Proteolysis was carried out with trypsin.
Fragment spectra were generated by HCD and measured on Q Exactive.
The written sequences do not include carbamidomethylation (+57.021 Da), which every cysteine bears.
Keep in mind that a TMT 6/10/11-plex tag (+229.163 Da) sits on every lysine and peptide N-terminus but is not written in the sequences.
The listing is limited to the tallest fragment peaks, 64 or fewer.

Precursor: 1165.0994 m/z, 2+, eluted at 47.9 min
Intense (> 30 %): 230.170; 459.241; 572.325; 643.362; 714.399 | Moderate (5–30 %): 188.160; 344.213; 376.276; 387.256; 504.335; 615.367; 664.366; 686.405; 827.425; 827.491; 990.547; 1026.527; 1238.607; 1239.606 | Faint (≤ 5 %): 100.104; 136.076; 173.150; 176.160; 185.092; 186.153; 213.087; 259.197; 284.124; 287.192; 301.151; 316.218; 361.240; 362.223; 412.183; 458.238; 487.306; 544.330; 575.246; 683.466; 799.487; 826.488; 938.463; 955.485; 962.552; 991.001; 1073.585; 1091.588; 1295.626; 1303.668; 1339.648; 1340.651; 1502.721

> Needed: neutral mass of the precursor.
By the relation M = (m/z − 1.00728) × 2, M is 2328.184 Da.

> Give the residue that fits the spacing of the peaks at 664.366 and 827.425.
The difference is 163.059, which corresponds to tyrosine (Y), residue mass 163.063.

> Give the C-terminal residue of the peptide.
Lysine, K.

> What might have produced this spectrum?
GGDLAAIYTPDAQYCQK
P(correct): 99%
Also possible: none in contention

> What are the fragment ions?
- 136.076: immonium Y
- 185.092: int PD-CO
- 213.087: int PD
- 230.170: cleaved tag
- 259.197: a1
- 284.124: int PDA
- 287.192: b1
- 316.218: a2
- 344.213: b2
- 376.276: y1
- 412.183: int PDAQ
- 459.241: b3
- 487.306: y2-NH3
- 504.335: y2
- 544.330: a4
- 572.325: b4
- 575.246: int PDAQY
- 615.367: a5
- 643.362: b5
- 664.366: y3
- 686.405: a6
- 714.399: b6
- 799.487: a7
- 827.425: y4
- 827.491: b7
- 938.463: y5-NH3
- 955.485: y5
- 962.552: a8
- 990.547: b8
- 1026.527: y6
- 1073.585: b9-H2O
- 1091.588: b9
- 1238.607: y8
- 1239.606: y8 isotope
- 1303.668: b11
- 1339.648: y9
- 1502.721: y10

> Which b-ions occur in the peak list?
b1, b2, b3, b4, b5, b6, b7, b8, b9 and b11.